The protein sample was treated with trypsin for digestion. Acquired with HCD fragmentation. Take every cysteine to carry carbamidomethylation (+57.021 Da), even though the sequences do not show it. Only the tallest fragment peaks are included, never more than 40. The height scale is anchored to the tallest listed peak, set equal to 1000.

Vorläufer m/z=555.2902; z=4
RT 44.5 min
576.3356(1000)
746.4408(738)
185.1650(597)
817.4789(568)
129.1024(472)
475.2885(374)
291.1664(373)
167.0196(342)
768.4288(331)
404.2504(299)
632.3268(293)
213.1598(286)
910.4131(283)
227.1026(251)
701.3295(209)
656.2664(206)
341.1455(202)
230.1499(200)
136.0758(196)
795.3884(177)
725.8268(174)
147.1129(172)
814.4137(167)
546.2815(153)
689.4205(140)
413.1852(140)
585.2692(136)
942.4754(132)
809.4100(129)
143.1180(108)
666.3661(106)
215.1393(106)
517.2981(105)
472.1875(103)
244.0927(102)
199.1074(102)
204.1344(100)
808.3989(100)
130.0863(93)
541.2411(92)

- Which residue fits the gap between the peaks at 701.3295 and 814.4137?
  The residue matching the gap of 113.0842 is leucine or isoleucine (L/I), residue mass 113.0841.

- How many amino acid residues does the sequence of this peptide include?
  23 residues.

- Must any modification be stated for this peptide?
  None.

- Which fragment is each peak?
  129.1024	y1-H2O
130.0863	y1-NH3
147.1129	y1
204.1344	y2
215.1393	internal IT
230.1499	b2
244.0927	internal QD
291.1664	y3
341.1455	internal PQD
404.2504	y4
472.1875	internal PQDM
475.2885	y5
576.3356	y6
585.2692	internal PQDMI
689.4205	y7
701.3295	b6
746.4408	y8
814.4137	b7
817.4789	y9

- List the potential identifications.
  TKPQDMISAGGESVAGITAISGK
Estimated confidence: very strong, 99%

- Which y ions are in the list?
  y1, y2, y3, y4, y5, y6, y7, y8 and y9.

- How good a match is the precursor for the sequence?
  Since the calculated m/z is 555.2901, the error works out to +0.3 ppm.